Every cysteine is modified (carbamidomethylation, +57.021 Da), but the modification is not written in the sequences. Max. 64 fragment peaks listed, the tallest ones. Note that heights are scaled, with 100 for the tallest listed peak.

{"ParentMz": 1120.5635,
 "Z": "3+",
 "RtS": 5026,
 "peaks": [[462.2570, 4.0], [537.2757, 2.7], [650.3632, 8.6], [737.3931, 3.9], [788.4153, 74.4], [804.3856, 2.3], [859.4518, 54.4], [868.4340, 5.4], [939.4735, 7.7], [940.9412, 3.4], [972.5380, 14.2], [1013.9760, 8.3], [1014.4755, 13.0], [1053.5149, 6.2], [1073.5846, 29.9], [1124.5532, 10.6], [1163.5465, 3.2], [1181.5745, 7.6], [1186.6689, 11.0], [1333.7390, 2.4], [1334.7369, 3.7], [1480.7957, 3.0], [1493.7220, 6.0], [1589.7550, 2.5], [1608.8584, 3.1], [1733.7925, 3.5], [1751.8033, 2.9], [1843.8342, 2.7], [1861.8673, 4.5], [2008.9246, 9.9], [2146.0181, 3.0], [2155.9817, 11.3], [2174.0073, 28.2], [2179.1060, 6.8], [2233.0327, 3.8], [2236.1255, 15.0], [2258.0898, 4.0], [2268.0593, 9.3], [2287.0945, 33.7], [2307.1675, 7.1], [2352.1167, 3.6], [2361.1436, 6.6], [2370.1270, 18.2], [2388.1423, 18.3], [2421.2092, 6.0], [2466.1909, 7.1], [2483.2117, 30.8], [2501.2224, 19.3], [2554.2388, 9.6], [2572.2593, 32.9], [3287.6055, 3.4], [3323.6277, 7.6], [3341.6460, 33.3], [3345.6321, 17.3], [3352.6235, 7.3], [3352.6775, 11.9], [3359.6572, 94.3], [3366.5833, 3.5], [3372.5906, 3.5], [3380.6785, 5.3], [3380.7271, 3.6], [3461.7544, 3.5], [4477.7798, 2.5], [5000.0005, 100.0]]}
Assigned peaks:
| m/z | ion |
|---|---|
| 462.2570 | y4 |
| 788.4153 | y7 |
| 859.4518 | y8 |
| 972.5380 | y9 |
| 1073.5846 | y10 |
| 1186.6689 | y11 |
| 1333.7390 | y12 |
| 1480.7957 | y13 |
| 1608.8584 | y14 |
| 2179.1060 | y20 |
| 2236.1255 | y21 |
| 2307.1675 | y22 |
| 2421.2092 | y23 |
| 537.2757 | b6 |
| 650.3632 | b7 |
| 737.3931 | b8 |
| 868.4340 | b9 |
| 939.4735 | b10 |
| 1053.5149 | b11 |
| 1124.5532 | b12 |
| 1181.5745 | b13 |
| 1493.7220 | b16 |
| 804.3856 | b17^2 |
| 1751.8033 | b19 |
| 1013.9760 | b21^2 |
| 2174.0073 | b22 |
| 2287.0945 | b23 |
| 2388.1423 | b24 |
| 2501.2224 | b25 |
| 2572.2593 | b26 |
| 1589.7550 | b17-18 |
| 1733.7925 | b19-18 |
| 1861.8673 | b20-18 |
| 2008.9246 | b21-18 |
| 2155.9817 | b22-18 |
| 2370.1270 | b24-18 |
| 2483.2117 | b25-18 |
| 2554.2388 | b26-18 |
| 2146.0181 | a22 |
| 3359.6572 | precursor |
| 1014.4755 | b21^2+i |
| 1334.7369 | y12+i |
Leading candidate: HTGAGIISMANAGPNTNGSQFFLTLAPTQSLDK - 0.99
Modified residues: none
Precursor error: +2.1 ppm
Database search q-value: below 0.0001
Observed mass: 3358.669 Da

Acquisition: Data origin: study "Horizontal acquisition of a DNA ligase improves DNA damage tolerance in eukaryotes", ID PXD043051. This sample is of Adineta vaga origin. Sample details: material: whole animal soluble protein extract. For digestion, trypsin was used. These spectra were measured on timsTOF Pro.